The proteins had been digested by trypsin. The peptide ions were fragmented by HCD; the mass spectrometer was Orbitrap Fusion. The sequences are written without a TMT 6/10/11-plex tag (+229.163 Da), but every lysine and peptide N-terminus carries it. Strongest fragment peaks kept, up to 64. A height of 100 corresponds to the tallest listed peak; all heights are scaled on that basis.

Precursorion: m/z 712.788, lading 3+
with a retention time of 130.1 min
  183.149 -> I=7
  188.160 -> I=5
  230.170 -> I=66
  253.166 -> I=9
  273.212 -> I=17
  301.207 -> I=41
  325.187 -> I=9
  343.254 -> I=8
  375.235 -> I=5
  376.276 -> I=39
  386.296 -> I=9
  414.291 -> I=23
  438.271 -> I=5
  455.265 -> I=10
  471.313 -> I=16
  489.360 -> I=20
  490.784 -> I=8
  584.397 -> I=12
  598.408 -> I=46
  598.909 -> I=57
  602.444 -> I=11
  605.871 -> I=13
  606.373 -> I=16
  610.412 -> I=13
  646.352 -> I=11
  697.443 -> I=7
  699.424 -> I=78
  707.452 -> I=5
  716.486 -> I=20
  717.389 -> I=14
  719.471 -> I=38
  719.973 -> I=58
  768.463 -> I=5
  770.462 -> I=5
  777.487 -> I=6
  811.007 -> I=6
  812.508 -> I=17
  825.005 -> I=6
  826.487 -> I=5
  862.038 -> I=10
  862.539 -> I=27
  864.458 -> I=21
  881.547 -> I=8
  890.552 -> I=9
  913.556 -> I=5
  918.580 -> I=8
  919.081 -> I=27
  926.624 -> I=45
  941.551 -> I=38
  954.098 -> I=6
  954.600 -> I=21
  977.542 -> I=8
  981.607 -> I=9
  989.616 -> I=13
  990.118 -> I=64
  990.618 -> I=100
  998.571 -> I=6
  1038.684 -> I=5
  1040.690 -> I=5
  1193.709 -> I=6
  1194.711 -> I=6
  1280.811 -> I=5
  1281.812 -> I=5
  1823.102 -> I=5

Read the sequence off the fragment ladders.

The 3+ precursor ion, m/z 712.788, has neutral mass 2135.342 Da.

y ions in order from the C-terminus, measured from water plus a proton (19.018):
y1 376.276: +357.258 = K(+229.16)
y2 489.360: +113.084 = L/I
y3 602.444: +113.084 = L/I
y4 716.486: +114.042 = N
y6 926.624: +210.138 = maybe L/I + P; order not shown
MH+ - last y ion: 1209.73 = a gap, not read here

The b series goes from the N-terminus, and its starting value is a proton (1.007):
b1 301.207: +300.200 = A with the terminal +229.16
b2 414.291: +113.084 = L/I
b3 471.313: +57.022 = G
b4 584.397: +113.084 = L/I
b5 699.424: +115.027 = D
b6 812.508: +113.084 = L/I
b7 941.551: +129.043 = E

b 941.551 plus y 926.624 differs from the neutral mass plus two protons by 269.18 = maybe L/I + R; order not shown

That gives ALGLDLE{269.18}{210.138}NLLK; these steps do not settle the rest. Leu and Ile weigh the same, so both are written L.

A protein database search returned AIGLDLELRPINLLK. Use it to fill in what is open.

LR accounts for the 269.18 gap (calc. 269.185).
PI accounts for the 210.138 gap (calc. 210.137).
The peptide's calculated mass is 2135.345 Da.

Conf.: 99%
What each peak is:
  230.170 cleaved tag
  273.212 a1
  301.207 b1
  325.187 internal PIN
  376.276 y1
  386.296 a2
  414.291 b2
  438.271 internal PINL
  471.313 b3
  489.360 y2
  584.397 b4
  598.408 y8 2+
  598.909 y8 2+ iso1
  602.444 y3
  605.871 b9 2+
  606.373 b9 2+ iso1
  699.424 b5
  716.486 y4
  719.471 y10 2+
  719.973 y10 2+ iso1
  812.508 b6
  862.038 y13 2+
  913.556 a7
  918.580 y14 2+
  926.624 y6
  941.551 b7
  1193.709 b9-NH3
  1194.711 b9-NH3 iso1